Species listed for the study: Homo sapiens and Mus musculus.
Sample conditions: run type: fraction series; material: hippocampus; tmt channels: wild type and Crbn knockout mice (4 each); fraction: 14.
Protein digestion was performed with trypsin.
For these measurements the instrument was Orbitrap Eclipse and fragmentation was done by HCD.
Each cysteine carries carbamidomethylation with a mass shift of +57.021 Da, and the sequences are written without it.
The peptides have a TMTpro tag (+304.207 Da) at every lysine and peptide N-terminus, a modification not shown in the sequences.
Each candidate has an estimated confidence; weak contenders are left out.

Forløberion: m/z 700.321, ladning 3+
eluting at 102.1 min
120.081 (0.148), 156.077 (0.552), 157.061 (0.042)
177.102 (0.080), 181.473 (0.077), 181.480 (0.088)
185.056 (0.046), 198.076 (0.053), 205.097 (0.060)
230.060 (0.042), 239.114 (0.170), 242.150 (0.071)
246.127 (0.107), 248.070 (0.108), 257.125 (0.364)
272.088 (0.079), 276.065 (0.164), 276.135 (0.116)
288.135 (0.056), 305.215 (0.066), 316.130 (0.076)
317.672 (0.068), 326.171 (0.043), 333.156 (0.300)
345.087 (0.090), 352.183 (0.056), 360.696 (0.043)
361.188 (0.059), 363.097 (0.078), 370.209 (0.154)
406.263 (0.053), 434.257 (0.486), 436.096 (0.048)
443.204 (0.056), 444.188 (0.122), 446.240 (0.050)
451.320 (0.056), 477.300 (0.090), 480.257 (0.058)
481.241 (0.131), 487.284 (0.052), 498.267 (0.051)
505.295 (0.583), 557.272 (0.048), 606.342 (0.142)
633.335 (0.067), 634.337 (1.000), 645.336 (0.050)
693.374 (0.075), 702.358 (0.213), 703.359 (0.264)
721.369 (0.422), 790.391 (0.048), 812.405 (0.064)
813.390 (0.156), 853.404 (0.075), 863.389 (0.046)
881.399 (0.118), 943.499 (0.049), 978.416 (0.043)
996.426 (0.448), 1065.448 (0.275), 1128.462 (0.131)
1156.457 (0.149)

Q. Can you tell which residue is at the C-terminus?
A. H (histidine).

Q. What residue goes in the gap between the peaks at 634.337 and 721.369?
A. It works out to 87.032, which fits serine (S) (residue mass 87.032).

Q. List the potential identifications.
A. EAESCDCLQGFQLTH
ID confidence: 99%

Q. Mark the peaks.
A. b3 (634.337) | b2 (505.295) | y1 (156.077) | b1 (434.257) | b6 (996.426) | b4 (721.369) | y2 (257.125) | internal-QGF (333.156) | b4-H2O (703.359) | y6 (702.358) | y2-H2O (239.114) | internal-CD (276.065) | y7-NH3 (813.390) | y3 (370.209) | b7 (1156.457) | immonium F (120.081) | a3 (606.342) | y4-NH3 (481.241) | a7 (1128.462) | b5 (881.399) | internal-FQ (276.135) | internal-SC (248.070) | internal-SCD-H2O (345.087) | a2 (477.300) | internal-GF-CO (177.102) | internal-SCD (363.097) | a4 (693.374) | a5 (853.404) | internal-LQ (242.150) | whole tag (305.215) | y7-H2O (812.405) | internal-GF (205.097) | y4-H2O (480.257) | a1 (406.263) | b2-H2O (487.284) | y4 (498.267) | y5 (645.336) | internal-LQGF (446.240) | y8 (943.499) | internal-CDC (436.096) | b5-H2O (863.389) | b6-H2O (978.416) | internal-SC-H2O (230.060)

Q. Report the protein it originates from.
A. Tubulin beta-4A chain (TUBB4A, P04350, Homo sapiens), residues 123 to 137 (shared; other genes: 4).

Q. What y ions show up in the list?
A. y1, y2, y3, y4, y5, y6 and y8.

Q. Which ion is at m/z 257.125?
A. Assignment for m/z 257.125: y2, i.e. the last 2 residues (TH), charge 1+.